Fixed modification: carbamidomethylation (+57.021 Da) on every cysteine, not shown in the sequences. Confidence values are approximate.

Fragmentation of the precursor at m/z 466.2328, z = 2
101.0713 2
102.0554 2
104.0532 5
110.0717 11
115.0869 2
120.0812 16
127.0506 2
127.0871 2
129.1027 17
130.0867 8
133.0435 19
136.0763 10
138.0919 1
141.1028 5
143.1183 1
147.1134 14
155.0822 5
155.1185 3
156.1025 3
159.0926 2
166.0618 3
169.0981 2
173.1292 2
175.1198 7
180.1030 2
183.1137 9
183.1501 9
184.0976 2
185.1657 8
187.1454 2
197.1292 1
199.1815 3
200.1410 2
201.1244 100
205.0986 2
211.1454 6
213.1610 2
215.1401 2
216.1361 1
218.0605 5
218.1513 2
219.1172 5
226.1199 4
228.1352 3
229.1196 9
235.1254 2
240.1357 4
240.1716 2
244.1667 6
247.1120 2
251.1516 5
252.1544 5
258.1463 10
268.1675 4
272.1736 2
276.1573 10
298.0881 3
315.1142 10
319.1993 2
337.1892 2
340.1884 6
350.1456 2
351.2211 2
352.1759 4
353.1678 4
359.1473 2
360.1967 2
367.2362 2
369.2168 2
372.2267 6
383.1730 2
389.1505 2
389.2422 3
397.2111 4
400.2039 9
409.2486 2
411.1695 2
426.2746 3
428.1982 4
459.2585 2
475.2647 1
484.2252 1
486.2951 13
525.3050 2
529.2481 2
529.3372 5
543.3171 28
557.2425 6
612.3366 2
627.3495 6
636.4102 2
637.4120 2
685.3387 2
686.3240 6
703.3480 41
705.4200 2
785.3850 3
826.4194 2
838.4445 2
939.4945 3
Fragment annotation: y1 +K = 147.11, y2 +E = 276.16, y3 +L = 389.24, y4 +P = 486.30, y5 +G = 543.32, y6 +C = 703.35, y6++ = 352.18, b2 +DL = 229.12, b3 +C = 389.15, y1-H2O = 129.10, y1-NH3 = 130.09, y2-H2O = 258.15, y5-H2O = 525.31, y6-H2O = 685.34, y6-NH3 = 686.32, y7-NH3++ = 400.20, a2 = 201.12, int(GP-CO) = 127.09, int(GP) = 155.08, int(PL-CO) = 183.15, int(PL) = 211.15, int(CG) = 218.06, int(GPL) = 268.17, int(CGP) = 315.11, int(PLE) = 340.19, int(GPLE) = 397.21, int(LCGP) = 428.20, imm(E) = 102.06, imm(C(cam)) = 133.04
Leading candidate: DLCGPLEK
Match confidence: 0.99
Formula: C39H66N10O14S | Calculated mass: 930.4481 Da | Share of listed intensity explained: 61% | Bonds covered: 6 of 7 | From protein: Alpha-1-acid glycoprotein (ORM1, A0A6J2EPK7) | Taxon: Zalophus californianus | Observed mass: 930.451 Da
Looks chimeric with: SKPIPIMPASPQK, charge 3, m/z 465.27; its peaks: b2 = 216.14, y3 = 372.23, b4 = 426.27, y4 = 459.26, y6 = 627.35, b6 = 636.41

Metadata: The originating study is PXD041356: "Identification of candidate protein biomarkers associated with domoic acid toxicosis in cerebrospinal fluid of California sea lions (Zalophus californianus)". Derived from Zalophus californianus. Experimental condition: material: cerebrospinal fluid; setting: stranded animals in rehabilitation, collected post-mortem. Digest: trypsin. Spectra from Orbitrap Fusion Lumos.